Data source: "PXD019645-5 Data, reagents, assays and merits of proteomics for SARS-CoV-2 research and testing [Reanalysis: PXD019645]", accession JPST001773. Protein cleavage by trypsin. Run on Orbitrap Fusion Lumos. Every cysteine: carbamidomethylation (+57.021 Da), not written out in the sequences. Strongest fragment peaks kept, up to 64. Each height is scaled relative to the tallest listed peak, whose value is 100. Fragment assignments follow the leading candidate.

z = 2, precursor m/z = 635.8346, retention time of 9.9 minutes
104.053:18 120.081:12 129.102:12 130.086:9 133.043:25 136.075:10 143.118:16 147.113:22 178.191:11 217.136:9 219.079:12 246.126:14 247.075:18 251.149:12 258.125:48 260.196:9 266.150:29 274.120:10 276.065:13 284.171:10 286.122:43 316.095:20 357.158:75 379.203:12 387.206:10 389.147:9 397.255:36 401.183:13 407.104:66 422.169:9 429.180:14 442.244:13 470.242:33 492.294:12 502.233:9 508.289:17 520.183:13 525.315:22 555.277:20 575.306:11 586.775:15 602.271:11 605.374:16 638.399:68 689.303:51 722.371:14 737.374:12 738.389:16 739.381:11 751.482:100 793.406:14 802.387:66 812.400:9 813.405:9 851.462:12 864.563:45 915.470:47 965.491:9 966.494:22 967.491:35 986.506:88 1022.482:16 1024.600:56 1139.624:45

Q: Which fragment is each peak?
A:
| m/z | ion |
|---|---|
| 147.113 | y1 +K |
| 260.196 | y2 +L |
| 397.255 | y3 +H |
| 525.315 | y4 +Q |
| 638.399 | y5 +L |
| 751.482 | y6 +L |
| 864.563 | y7 +L |
| 1024.600 | y8 +C |
| 1139.624 | y9 +D |
| 247.075 | b2 +MD |
| 407.104 | b3 +C |
| 520.183 | b4 +L |
| 129.102 | y1-H2O |
| 130.086 | y1-NH3 |
| 508.289 | y4-NH3 |
| 219.079 | a2 |
| 387.206 | internal CLL |
| 389.147 | internal DCL |
| 492.294 | internal LLQH |
| 502.233 | internal DCLL |
| 104.053 | immonium M |
| 133.043 | immonium C(cam) |

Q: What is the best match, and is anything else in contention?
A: MDCLLLQHLK, 0.99

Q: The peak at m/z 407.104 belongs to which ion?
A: The ion b3 gives the peak at m/z 407.104; it corresponds to the first 3 residues (MDC), charge 1+.

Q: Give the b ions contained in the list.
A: b2, b3 and b4.

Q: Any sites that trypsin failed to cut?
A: Zero.